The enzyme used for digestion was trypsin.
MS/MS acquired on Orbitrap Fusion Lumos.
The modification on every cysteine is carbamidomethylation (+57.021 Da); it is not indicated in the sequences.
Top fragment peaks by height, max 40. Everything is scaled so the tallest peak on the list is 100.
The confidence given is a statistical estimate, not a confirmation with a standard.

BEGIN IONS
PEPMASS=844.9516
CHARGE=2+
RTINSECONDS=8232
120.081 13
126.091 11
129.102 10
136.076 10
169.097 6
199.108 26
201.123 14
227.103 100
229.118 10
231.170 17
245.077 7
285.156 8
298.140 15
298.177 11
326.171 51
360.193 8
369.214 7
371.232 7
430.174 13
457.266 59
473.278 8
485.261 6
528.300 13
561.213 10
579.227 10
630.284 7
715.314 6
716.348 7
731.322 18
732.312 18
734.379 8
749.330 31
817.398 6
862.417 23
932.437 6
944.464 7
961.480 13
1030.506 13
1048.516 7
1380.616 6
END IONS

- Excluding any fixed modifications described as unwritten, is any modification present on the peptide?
  Yes. To report: acetylation on K6.

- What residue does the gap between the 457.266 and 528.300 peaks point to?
  A gap of 71.034 fits alanine (A), residue mass 71.037.

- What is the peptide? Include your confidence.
  EGNFMK[Acetyl]IVSLAPEVL
Reliability: 90%

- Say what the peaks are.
  227.10  int(PE)
457.27  y4
326.17  int(PEV)
749.33  b6
199.11  int(PE-CO)
862.42  b7
732.31  b6-NH3
731.32  b6-H2O
231.17  y2
298.14  int(APE)
201.12  int(SL)
120.08  immonium F
961.48  b8
1030.51  b9-H2O
528.30  y5
430.17  b4-H2O
126.09  immonium K(ac)-NH3
561.21  b5-H2O
579.23  b5
229.12  int(EV)
371.23  int(VSLA)
944.46  b8-NH3
369.21  int(SLAP)
1048.52  b9
169.10  int(AP)

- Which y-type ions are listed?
  y2, y4 and y5.

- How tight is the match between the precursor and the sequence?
  Using the theoretical m/z of 844.9500, one obtains an error of +1.9 ppm.